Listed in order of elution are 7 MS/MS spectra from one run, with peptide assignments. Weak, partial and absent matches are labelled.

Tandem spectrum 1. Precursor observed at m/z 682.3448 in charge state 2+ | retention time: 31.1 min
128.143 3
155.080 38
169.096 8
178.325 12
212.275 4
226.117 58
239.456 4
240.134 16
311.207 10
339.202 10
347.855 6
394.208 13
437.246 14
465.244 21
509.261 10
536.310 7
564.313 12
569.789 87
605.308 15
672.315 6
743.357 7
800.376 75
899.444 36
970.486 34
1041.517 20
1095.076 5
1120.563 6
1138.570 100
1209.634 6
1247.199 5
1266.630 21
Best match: PGAPAAVGAYSSSTK
ID confidence: 99%
PTMs: none | Molecular formula: C59H94N16O21 | Cleavages seen: 9 of 14 | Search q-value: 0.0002 | Taxon: Rhodotorula toruloides
Ion assignments:
155.080	b2
169.096	AP internal
226.117	b3
240.134	APA internal
339.202	PAAV internal
394.208	b5
437.246	a6
465.244	b6
564.313	b7
569.789	y12^2+
605.308	y13^2+
672.315	y6
743.357	y7
800.376	y8
899.444	y9
970.486	y10
1041.517	y11
1120.563	y12-H2O
1138.570	y12
1266.630	y14

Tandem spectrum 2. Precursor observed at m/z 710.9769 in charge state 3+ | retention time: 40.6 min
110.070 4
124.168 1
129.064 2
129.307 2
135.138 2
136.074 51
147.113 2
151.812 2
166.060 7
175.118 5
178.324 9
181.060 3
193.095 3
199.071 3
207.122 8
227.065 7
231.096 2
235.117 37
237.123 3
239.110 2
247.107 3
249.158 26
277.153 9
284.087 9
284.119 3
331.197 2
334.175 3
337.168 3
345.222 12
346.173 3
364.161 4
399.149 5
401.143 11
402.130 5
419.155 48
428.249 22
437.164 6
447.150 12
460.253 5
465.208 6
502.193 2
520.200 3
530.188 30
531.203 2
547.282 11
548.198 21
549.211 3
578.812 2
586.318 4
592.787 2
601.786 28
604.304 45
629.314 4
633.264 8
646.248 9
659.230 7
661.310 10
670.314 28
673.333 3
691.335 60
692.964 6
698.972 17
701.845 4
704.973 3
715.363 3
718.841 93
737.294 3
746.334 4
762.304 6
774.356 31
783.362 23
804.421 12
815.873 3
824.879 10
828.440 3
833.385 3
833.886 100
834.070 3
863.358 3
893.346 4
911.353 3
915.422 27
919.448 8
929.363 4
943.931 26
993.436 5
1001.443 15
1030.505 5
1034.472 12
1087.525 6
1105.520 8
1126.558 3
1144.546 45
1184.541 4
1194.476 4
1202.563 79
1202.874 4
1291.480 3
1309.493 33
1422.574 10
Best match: EN[Deamidated]GYTEPHPADDLSGSDVAR
ID confidence: 90%
PTMs: deamidation on N2 | Molecular formula: C88H131N25O37 | Cleavages seen: 18 of 19
Ion assignments:
110.070	H immonium
136.074	Y immonium
175.118	y1
207.122	PH-CO internal
227.065	b2-H2O
231.096	TE internal
235.117	PH internal
284.087	b3-H2O
337.168	y7-H2O^2+
345.222	y3
346.173	y7^2+
364.161	EPH internal
399.149	PADD internal
437.164	N[Deamidated]GYT internal
447.150	b4-H2O
460.253	y4
465.208	TEPH internal
547.282	y5
548.198	b5-H2O
601.786	y12^2+
604.304	y6
633.264	PHPADD internal
661.310	y13-H2O^2+
670.314	y13^2+
691.335	y7
704.973	prec-H2O^3+
718.841	y14^2+
774.356	y15-H2O^2+
783.362	y15^2+
804.421	y8
824.879	y16-H2O^2+
833.886	y16^2+
911.353	b8-H2O
915.422	y17^2+
919.448	y9
929.363	b8
943.931	y18^2+
1001.443	y19^2+
1034.472	y10
1105.520	y11
1194.476	b11-H2O
1202.563	y12
1309.493	b12-H2O
1422.574	b13-H2O

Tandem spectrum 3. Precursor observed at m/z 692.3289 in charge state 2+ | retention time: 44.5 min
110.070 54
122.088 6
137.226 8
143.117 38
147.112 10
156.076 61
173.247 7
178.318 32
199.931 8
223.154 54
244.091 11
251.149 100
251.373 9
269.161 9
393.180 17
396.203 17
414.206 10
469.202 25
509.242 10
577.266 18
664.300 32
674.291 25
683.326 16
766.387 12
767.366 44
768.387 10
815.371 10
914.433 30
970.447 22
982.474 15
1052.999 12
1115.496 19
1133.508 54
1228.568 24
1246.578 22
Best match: HLYSLEAGDEIH
ID confidence: 80%
Ion assignments:
110.070	H immonium
156.076	y1
223.154	a2
244.091	AGD internal
251.149	b2
269.161	y2
396.203	b3-H2O
414.206	b3
683.326	prec-H2O^2+
970.447	y9
1115.496	b10
1133.508	y10
1228.568	b11
1246.578	y11

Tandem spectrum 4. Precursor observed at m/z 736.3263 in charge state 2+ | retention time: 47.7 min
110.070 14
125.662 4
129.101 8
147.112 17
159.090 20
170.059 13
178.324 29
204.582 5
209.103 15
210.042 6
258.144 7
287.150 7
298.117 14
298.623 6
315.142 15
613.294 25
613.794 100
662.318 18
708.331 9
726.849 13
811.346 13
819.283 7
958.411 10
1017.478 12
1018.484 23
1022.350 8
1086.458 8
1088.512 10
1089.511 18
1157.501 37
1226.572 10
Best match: WQAQFN[Deamidated]EYEQK
ID confidence: 60%
Other possibilities: WQAQFNEYEQ[Deamidated]K 35%
The fragments leave the site open.
Ion assignments, assuming the first:
129.101	y1-H2O
147.112	y1
159.090	W immonium
258.144	y2-NH3
287.150	a2
298.117	b2-NH3
315.142	b2
811.346	y6
958.411	y7
1086.458	y8
1157.501	y9

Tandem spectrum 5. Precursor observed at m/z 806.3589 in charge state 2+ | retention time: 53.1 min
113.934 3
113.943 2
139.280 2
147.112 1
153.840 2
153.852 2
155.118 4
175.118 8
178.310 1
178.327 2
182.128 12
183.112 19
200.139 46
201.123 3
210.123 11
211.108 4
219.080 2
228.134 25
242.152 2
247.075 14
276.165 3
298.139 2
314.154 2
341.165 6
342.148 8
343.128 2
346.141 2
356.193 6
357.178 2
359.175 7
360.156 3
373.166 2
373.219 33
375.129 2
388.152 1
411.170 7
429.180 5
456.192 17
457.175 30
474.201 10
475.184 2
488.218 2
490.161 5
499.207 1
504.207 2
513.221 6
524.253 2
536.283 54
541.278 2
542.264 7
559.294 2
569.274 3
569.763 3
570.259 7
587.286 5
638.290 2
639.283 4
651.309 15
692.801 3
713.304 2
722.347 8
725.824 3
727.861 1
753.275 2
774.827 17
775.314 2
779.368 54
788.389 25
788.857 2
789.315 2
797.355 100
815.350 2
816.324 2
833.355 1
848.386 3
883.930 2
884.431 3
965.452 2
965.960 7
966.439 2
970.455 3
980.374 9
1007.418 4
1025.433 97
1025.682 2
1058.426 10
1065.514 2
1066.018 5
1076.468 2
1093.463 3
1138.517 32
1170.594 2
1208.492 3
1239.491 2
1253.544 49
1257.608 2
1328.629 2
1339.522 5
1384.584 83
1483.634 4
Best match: QVM[Oxidation]DIC[Nethylmaleimide]GADYPTR selected as M+2
ID confidence: 75%
Other possibilities: QVMDIC[Nethylmaleimide]GADYP[Oxidation]TR selected as M+2 10%
The fragments leave the site open.
Ion assignments, assuming the first:
175.118	y1
200.139	a2
210.123	b2-H2O
211.108	b2-NH3
228.134	b2
276.165	y2
356.193	y3-NH3
373.219	y3
457.175	DIC[Nethylmaleimide] internal
536.283	y4
651.309	y5
722.347	y6
779.368	y7
1007.418	y8

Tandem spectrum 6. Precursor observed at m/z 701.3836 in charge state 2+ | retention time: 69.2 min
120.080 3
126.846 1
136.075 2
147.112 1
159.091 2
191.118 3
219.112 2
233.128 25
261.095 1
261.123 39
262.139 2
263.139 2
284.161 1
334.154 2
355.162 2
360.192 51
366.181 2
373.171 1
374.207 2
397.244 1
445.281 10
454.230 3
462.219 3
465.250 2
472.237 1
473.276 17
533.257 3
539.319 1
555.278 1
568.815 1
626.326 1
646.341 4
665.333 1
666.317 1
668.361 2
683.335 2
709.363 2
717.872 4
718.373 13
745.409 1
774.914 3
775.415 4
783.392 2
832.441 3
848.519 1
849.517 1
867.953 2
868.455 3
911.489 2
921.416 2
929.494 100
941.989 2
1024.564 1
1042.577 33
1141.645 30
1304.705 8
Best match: PYVLPSVLAAEDK
ID confidence: 99%
PTMs: none | Molecular formula: C65H104N14O20 | Cleavages seen: 11 of 12 | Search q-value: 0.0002
Ion assignments:
136.075	Y immonium
147.112	y1
233.128	a2
261.123	b2
262.139	y2
263.139	YV internal
284.161	PSV internal
360.192	b3
373.171	y3-H2O
397.244	VLPS internal
445.281	a4
462.219	y4
465.250	y9^2+
473.276	b4
533.257	y5
539.319	PSVLAA internal
646.341	y6
745.409	y7
832.441	y8
911.489	y9-H2O
929.494	y9
1024.564	y10-H2O
1042.577	y10
1141.645	y11
1304.705	y12

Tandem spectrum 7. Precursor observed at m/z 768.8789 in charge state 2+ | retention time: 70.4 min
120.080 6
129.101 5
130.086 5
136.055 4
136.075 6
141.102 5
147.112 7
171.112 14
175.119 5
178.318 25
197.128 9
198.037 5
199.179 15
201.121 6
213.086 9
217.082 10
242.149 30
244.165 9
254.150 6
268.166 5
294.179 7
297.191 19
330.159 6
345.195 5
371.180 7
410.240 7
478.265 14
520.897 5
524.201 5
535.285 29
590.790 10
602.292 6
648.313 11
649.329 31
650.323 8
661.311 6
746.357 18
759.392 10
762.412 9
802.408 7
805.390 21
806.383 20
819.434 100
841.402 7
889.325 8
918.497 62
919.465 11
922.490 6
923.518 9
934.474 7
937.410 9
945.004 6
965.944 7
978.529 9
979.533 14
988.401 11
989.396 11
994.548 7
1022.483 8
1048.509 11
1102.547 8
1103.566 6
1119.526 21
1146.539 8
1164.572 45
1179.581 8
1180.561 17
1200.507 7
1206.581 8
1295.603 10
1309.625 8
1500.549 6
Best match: LGAM[Oxidation]C[Nethylmaleimide]VGLNGPSFK selected as M+2
ID confidence: 90%
PTMs: oxidation on M4 and N-ethylmaleimide on C5 | Molecular formula: C67H107N17O20S2 | Cleavages seen: 11 of 13 | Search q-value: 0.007
Ion assignments:
120.080	F immonium
129.101	y1-H2O
130.086	y1-NH3
147.112	y1
171.112	b2
242.149	b3
294.179	y2
371.180	b4-H2O
478.265	y4
535.285	y5
649.329	y6
762.412	y7
802.408	y8-NH3
819.434	y8
918.497	y9
1146.539	y10

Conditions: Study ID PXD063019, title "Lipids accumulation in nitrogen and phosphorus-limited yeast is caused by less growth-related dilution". Species listed for the study: Yarrowia lipolytica and Rhodotorula toruloides. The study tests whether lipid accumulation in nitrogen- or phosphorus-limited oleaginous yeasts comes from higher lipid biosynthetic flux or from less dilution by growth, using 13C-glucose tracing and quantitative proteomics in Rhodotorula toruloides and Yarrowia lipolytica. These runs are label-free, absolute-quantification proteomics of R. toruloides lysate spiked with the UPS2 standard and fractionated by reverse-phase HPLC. Conditions of this sample: strain: IFO0880; material: cells; method: label-free data-dependent acquisition, Orbitrap Fusion Lumos. For digestion, trypsin was used. The spectra were recorded with HCD fragmentation.